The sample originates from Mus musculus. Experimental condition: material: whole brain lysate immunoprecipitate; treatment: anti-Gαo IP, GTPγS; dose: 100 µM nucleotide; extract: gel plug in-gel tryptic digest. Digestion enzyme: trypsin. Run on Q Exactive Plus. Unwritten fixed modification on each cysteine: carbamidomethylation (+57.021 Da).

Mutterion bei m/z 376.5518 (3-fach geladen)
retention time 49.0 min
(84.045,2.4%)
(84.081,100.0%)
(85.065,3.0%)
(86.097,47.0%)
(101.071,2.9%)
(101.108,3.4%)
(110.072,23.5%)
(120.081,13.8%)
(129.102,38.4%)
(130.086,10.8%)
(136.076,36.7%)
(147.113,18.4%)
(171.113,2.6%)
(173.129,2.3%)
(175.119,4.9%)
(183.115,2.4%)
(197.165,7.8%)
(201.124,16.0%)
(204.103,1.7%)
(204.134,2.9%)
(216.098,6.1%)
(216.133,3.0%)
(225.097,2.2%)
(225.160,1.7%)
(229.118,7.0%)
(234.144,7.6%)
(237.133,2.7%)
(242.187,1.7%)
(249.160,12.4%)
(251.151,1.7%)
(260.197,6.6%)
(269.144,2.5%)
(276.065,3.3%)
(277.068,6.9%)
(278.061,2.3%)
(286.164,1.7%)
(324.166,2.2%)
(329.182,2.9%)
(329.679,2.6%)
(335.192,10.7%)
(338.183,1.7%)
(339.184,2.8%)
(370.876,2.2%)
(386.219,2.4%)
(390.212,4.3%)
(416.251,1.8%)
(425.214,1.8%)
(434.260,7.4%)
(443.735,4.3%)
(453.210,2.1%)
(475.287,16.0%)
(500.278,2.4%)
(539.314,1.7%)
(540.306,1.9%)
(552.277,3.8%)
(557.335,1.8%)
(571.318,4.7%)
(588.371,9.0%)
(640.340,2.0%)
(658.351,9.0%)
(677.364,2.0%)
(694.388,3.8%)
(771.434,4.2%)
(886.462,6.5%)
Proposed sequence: KIDLSHVTSK
Confidence in the match: 0.99
Molecular formula: C49H86N14O16 | Calculated mass: 1126.6346 Da | Error: -0.9 ppm | Share of listed intensity explained: 64% | Stretches of unproven order: none
Ions assigned:
immonium K-NH3 84.08
immonium L/I 86.10
a1 101.11
immonium H 110.07
y1-H2O 129.10
y1-NH3 130.09
y1 147.11
y2-H2O 216.13
b2-NH3 225.16
y2 234.14
b2 242.19
y5^2 286.16
int SHV 324.17
y6^2 329.68
y3 335.19
int LSH 338.18
b6-NH3^2 339.18
p-NH3^3 370.88
y7^2 386.22
y4-H2O 416.25
int SHVT 425.21
y4 434.26
y8^2 443.74
int DLSH 453.21
y9^2 500.28
b5-H2O 539.31
b5-NH3 540.31
y5 571.32
y6-H2O 640.34
y6 658.35
b6-NH3 677.36
b6 694.39
y7 771.43
y8 886.46